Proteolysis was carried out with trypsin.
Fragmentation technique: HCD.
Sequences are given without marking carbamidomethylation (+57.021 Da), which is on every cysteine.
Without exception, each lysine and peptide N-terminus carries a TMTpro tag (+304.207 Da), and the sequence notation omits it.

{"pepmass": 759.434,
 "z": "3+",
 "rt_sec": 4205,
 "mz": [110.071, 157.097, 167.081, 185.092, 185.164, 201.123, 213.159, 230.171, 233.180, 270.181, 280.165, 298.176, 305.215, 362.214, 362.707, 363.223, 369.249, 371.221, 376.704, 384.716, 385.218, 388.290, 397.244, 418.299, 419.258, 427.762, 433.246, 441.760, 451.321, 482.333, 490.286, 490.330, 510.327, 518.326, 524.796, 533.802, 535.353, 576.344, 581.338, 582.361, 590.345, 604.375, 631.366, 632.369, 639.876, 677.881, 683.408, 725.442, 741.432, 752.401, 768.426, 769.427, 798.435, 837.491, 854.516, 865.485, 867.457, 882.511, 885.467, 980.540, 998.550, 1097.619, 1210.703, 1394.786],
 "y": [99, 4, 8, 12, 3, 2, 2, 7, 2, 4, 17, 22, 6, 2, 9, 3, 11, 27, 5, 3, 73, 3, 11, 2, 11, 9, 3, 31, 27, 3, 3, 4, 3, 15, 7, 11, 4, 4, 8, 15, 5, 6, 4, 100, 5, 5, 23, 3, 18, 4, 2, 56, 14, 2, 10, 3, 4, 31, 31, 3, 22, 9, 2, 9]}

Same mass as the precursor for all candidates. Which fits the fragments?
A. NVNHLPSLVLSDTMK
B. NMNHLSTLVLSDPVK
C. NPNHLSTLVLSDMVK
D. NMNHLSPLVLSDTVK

Choose A, NVNHLPSLVLSDTMK. b and y ions that find a matching peak: 20 for A, 2 for B, 3 for C and 2 for D.

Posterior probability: 0.99
Assigned peaks: 451.321 (y1), 582.361 (y2), 683.408 (y3), 798.435 (y4), 885.467 (y5), 998.550 (y6), 1097.619 (y7), 1210.703 (y8), 1394.786 (y10), 419.258 (b1), 518.326 (b2), 632.369 (b3), 769.427 (b4), 385.218 (b4(2+)), 882.511 (b5), 441.760 (b5(2+)), 490.286 (b6(2+)), 533.802 (b7(2+)), 590.345 (b8(2+)), 639.876 (b9(2+)), 867.457 (y5-H2O), 980.540 (y6-H2O), 752.401 (b4-NH3), 376.704 (b4-NH3(2+)), 865.485 (b5-NH3), 433.246 (b5-NH3(2+)), 524.796 (b7-H2O(2+)), 581.338 (b8-H2O(2+)), 631.366 (b9-NH3(2+)), 490.330 (a2), 604.375 (a3), 741.432 (a4), 854.516 (a5), 157.097 (internal PS-CO), 167.081 (internal PS-H2O), 185.092 (internal PS), 185.164 (internal LV-CO), 201.123 (internal SL), 213.159 (internal LV), 280.165 (internal LPS-H2O), 298.176 (internal LPS), 397.244 (internal PSLV), 510.327 (internal PSLVL), 110.071 (imm H), 305.215 (cleaved tag)